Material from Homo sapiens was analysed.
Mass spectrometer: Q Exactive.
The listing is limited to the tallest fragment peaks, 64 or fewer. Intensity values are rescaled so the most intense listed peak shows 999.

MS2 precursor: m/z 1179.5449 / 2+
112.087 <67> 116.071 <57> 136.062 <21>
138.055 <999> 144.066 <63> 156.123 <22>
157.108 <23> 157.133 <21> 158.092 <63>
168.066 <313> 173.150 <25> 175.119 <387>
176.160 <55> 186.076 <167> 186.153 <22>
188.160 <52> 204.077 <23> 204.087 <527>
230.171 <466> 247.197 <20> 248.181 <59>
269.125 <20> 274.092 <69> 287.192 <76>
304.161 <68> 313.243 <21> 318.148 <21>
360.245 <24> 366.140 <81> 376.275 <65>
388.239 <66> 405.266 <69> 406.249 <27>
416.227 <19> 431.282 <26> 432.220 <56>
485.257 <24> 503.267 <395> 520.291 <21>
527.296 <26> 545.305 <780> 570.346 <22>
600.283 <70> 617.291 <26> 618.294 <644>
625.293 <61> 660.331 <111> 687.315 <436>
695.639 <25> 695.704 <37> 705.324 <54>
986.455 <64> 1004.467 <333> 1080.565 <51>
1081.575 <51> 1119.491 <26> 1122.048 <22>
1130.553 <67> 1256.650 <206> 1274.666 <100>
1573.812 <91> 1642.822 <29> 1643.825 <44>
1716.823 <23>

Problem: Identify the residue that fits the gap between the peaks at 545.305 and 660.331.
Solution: It works out to 115.026, which fits aspartate (D) (residue mass 115.027).

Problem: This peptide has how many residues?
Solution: A total of 16 residues.

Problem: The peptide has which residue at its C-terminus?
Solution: R, arginine.

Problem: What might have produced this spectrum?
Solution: [TMT6plex]-GTDDS[Phospho]PK[TMT6plex]DSQEDLQER, near certain

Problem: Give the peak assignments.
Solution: imm. R-NH3 at 112.087, y1-H2O at 157.108, y1-NH3 at 158.092, y1 at 175.119, intact tag at 230.171, b1 at 287.192, y2 at 304.161, a2 at 360.245, b2 at 388.239, y3 at 432.220, b3-H2O at 485.257, b3 at 503.267, y4-H2O at 527.296, y4 at 545.305, internal-PK[TMT6plex]D at 570.346, b4-H2O at 600.283, b4 at 618.294, y5 at 660.331, b5-H3PO4 at 687.315, y8-H2O at 986.455, y8 at 1004.467, y9 at 1119.491, precursor-H3PO4²⁺ at 1130.553, b8-H3PO4 at 1256.650, y11 at 1573.812, y12-H3PO4 at 1642.822, y12-H3PO4 iso1 at 1643.825

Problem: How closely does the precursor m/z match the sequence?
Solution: The deviation from the calculated m/z of 1179.5468 is -1.6 ppm.